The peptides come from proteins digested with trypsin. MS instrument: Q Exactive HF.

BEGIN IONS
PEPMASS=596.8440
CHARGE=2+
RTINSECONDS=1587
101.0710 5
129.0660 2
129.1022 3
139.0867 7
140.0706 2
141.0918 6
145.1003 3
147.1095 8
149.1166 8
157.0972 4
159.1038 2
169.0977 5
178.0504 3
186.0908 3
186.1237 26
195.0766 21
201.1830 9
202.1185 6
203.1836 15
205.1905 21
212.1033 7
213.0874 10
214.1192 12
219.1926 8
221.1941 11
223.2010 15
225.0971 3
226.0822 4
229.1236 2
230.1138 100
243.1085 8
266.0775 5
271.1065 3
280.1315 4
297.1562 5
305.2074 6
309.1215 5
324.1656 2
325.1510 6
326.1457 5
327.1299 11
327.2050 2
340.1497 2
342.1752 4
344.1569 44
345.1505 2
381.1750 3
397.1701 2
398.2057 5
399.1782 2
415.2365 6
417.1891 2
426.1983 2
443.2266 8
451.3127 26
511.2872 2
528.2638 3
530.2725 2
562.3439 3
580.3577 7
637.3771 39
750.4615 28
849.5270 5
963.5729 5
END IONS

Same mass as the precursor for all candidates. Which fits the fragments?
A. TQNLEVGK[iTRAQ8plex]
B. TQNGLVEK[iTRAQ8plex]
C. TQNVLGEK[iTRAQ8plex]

C fits best.

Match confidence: confident, 99%
Marked peaks:
mz,ion
451.3127,y1
580.3577,y2
637.3771,y3
750.4615,y4
849.5270,y5
963.5729,y6
230.1138,b2
344.1569,b3
443.2266,b4
562.3439,y2-H2O
212.1033,b2-H2O
213.0874,b2-NH3
326.1457,b3-H2O
327.1299,b3-NH3
426.1983,b4-NH3
202.1185,a2
186.1237,int NV-CO
214.1192,int NV
243.1085,int QN
342.1752,int QNV
101.0710,immonium Q